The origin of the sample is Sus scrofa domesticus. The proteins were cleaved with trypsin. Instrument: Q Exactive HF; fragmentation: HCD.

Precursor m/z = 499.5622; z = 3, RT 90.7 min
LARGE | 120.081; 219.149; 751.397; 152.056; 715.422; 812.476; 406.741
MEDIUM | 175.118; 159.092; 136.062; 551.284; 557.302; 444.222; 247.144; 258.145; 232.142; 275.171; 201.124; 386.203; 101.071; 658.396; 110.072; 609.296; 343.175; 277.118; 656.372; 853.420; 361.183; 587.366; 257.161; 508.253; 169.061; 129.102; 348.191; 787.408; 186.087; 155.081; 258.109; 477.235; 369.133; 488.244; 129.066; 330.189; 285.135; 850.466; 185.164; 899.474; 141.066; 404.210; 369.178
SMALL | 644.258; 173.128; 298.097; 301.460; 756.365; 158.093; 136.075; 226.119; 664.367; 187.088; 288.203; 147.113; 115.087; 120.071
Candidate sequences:
  GAAC(cam)HFPFTFEGR (prob. 0.99)
Modified residues: carbamidomethylation on C4
Formula: C68H93N19O18S
Calculated monoisotopic mass: 1495.6667 Da
Precursor mass error: -1.3 ppm
Stretches of unproven order: G1-A2, A3-F6
Peaks accounted for: 101.071 -> a2; 110.072 -> imm(H); 120.081 -> imm(F); 129.066 -> b2; 158.093 -> y1-17; 175.118 -> y1; 232.142 -> y2; 343.175 -> y3-18; 361.183 -> y3; 369.133 -> internal AC(cam)H; 508.253 -> y4; 609.296 -> y5; 644.258 -> b6; 756.365 -> y6; 853.420 -> y7